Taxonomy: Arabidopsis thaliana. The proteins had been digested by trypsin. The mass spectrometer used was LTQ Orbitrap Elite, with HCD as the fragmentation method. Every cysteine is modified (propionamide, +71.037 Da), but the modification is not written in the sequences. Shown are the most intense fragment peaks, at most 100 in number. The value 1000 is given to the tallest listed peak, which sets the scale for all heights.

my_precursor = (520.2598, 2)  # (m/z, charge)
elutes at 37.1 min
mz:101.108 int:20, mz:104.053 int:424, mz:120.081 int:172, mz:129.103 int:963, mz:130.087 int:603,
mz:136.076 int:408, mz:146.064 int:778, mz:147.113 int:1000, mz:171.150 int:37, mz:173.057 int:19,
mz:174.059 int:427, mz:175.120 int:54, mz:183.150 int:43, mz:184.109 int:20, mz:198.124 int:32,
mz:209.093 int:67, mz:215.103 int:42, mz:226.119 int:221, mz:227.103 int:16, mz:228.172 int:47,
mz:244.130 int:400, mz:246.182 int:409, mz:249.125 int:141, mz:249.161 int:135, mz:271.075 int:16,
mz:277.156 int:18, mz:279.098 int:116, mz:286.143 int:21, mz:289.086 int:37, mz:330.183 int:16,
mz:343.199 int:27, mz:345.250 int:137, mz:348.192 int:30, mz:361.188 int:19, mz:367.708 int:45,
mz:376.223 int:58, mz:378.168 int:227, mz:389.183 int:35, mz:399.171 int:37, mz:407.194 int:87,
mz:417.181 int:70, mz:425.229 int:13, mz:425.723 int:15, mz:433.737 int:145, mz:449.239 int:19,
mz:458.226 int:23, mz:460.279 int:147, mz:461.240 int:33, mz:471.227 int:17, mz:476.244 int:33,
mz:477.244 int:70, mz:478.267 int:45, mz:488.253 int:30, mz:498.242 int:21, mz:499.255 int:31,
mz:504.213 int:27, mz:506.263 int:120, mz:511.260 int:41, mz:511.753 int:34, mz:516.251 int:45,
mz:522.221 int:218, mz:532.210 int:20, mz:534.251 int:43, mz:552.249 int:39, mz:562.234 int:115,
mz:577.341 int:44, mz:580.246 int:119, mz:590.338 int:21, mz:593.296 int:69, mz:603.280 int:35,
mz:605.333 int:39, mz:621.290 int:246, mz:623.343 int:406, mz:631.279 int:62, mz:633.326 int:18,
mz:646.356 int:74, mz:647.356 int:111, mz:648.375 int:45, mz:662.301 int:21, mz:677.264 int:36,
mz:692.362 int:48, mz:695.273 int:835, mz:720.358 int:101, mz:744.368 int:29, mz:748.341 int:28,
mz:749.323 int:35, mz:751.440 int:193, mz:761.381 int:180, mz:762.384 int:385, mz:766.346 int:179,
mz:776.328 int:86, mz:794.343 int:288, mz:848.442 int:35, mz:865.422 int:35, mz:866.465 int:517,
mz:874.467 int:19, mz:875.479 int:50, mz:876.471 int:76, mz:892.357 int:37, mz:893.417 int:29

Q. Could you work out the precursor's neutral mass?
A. It comes to 1038.505 Da, via (m/z − 1.00728) × 2.

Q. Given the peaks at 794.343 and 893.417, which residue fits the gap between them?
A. The separation is 99.074, consistent with valine (V) at residue mass 99.068.

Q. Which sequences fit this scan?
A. (ac)-MDKYDVVK
Estimated probability: 99%
Could also be: nothing close

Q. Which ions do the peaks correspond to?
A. 147.113 y1, 129.103 y1-H2O, 695.273 b5, 146.064 a1, 130.087 y1-NH3, 866.465 y7, 174.059 b1, 104.053 M immonium, 246.182 y2, 136.076 Y immonium, 623.343 y5, 244.130 int(DK), 794.343 b6, 378.168 int(YDV), 522.221 int(DKYD), 751.440 y6, 766.346 a6, 460.279 y4, 433.737 y7++, 345.250 y3, 506.263 int(KYDV), 580.246 b4, 279.098 int(YD), 562.234 b4-H2O, 407.194 int(DKY), 776.328 b6-H2O, 417.181 b3, 376.223 y6++, 228.172 y2-H2O, 367.708 y6-NH3++, 215.103 int(DV), 511.260 prec-H2O++, 605.333 y5-H2O, 552.249 a4, 289.086 b2, 399.171 b3-H2O, 677.264 b5-H2O, 865.422 a7, 389.183 a3, 511.753 prec-NH3++, 893.417 b7, 101.108 K immonium, 271.075 b2-H2O